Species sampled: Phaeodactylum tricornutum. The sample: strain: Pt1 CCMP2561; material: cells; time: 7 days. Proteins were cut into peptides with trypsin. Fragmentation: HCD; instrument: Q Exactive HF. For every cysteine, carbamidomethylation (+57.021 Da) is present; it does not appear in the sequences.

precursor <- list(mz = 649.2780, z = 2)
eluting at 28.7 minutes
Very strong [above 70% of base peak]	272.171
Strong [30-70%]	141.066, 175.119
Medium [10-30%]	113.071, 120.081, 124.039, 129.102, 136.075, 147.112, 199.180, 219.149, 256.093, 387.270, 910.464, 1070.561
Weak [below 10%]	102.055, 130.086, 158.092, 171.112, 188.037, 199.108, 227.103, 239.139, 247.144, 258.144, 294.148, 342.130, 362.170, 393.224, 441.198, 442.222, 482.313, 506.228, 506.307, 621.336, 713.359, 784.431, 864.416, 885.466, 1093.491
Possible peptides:
1. GM[+15.9949]NDENDLAFR [near certain]
Modified residues: oxidation on M2
Elemental formula: C52H80N16O21S
Theoretical neutral mass: 1296.5405 Da
Intensity explained: 30%
Bonds covered: 6 of 10
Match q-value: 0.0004
Organism: Phaeodactylum tricornutum
Neutral mass: 1296.541 Da
Residues the ladder does not order: G1-M2, N3-D4, E5-N6, A9-F10
Matched peaks: 102.06 (E immonium), 120.08 (F immonium), 141.07 (b2-64), 158.09 (y1-17), 175.12 (y1), 393.22 (y3), 506.31 (y4), 621.34 (y5), 864.42 (y7), 1093.49 (y9)